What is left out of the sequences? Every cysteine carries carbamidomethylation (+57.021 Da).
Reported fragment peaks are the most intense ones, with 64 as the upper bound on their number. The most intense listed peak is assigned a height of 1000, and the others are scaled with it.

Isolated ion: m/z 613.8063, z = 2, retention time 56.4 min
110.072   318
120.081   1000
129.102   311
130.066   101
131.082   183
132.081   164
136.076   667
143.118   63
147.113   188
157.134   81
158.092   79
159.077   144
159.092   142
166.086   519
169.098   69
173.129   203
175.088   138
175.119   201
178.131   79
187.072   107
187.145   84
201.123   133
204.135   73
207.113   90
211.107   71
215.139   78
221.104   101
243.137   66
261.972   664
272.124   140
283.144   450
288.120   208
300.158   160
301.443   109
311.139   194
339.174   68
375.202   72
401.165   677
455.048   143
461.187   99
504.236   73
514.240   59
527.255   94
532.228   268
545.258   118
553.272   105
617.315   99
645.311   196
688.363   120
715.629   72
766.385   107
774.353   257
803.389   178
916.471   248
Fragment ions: 147.113 y1, 375.202 y3, 504.236 y4, 688.363 y6, 803.389 y7, 916.471 y8, 311.139 b2, 129.102 y1-H2O, 300.158 y5-H2O²⁺, 283.144 a2, 120.081 imm F, 136.076 imm Y
Interpretation: YFLDAIENNK [99%]
Elemental formula: C56H83N13O18 | Theoretical neutral mass: 1225.5979 Da | Error: +0.1 ppm | Intensity explained: 35% | Bond coverage: 6 of 9 | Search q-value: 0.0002 | From protein: Zinc finger CCCH domain-containing protein 15 (zc3h15, Q803J8) | Observed mass: 1225.598 Da | Order not fixed by the main ion series: Y1-F2, A5-I6

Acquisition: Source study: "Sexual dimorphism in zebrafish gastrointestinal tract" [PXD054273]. Derived from Danio rerio. Label-free proteomics of the zebrafish gastrointestinal tract to identify proteins underlying sexual dimorphism in digestion, absorption and drug metabolism. Sample details: material: gastrointestinal tract. Enzymatic digestion was performed using trypsin. Measured on Q Exactive HF (HCD).